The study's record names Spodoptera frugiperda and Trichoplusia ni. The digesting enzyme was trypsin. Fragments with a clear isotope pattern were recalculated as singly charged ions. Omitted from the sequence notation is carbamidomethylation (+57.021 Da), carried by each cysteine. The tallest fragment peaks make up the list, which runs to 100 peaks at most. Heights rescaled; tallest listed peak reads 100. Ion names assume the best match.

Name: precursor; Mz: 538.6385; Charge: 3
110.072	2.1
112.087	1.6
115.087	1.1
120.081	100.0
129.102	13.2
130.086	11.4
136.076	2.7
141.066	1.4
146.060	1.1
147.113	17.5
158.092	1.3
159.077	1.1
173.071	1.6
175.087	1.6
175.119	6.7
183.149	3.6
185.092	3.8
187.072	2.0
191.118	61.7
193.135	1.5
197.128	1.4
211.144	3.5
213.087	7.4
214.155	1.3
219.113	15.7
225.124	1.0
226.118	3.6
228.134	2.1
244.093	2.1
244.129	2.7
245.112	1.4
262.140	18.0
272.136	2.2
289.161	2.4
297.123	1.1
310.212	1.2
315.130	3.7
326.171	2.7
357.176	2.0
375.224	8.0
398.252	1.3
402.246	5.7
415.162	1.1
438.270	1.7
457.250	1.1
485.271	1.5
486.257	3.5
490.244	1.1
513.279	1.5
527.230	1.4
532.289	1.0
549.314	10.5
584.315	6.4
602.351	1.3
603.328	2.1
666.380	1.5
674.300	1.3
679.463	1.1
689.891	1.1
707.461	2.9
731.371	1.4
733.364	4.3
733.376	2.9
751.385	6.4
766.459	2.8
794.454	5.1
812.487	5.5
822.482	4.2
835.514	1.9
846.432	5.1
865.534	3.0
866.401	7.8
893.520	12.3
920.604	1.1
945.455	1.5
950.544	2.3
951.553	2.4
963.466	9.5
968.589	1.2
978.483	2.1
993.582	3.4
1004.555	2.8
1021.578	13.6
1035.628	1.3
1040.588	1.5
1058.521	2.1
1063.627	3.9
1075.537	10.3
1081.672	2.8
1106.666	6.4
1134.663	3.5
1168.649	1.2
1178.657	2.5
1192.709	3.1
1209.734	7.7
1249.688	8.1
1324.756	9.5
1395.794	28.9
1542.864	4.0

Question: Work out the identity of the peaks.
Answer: 120.081 -> imm. F, 191.118 -> a2+, 1395.794 -> y12+, 262.140 -> y2+, 147.113 -> y1+, 219.113 -> b2+, 129.102 -> y1-H2O+, 130.086 -> y1-NH3+, 1324.756 -> y11+, 375.224 -> y3+, 1209.734 -> y10+, 812.487 -> y7+, 1542.864 -> y13+, 315.130 -> int ADQ, 183.149 -> int PL-CO, 486.257 -> y4-NH3+, 211.144 -> int PL, 1192.709 -> y10-NH3+, 1081.672 -> y9+, 244.129 -> y2-H2O+, 951.553 -> y8-NH3+, 272.136 -> b3-H2O+, 228.134 -> int VQ, 244.093 -> int DQ, 187.072 -> int AD, 357.176 -> int DQL, 438.270 -> int PLVQ, 112.087 -> imm. R-NH3, 485.271 -> y4-H2O+, 666.380 -> int PLVQLD, 513.279 -> int DQLR, 245.112 -> y2-NH3+, 398.252 -> int QLR, 602.351 -> y5+, 310.212 -> int PLV, 968.589 -> y8+, 689.891 -> y12-NH3++, 159.077 -> int AD-CO

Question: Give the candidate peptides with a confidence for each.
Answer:
1. AFADQLRPLVQLDK	very strong

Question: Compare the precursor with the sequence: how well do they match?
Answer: Error in ppm: 0.0 (calculated m/z 538.6385).

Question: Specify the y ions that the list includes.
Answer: y1, y2, y3, y5, y7, y8, y9, y10, y11, y12 and y13.

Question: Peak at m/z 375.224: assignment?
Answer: m/z 375.224 is y3+: the last 3 residues (LDK), charge 1+.

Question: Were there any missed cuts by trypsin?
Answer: No missed cleavages.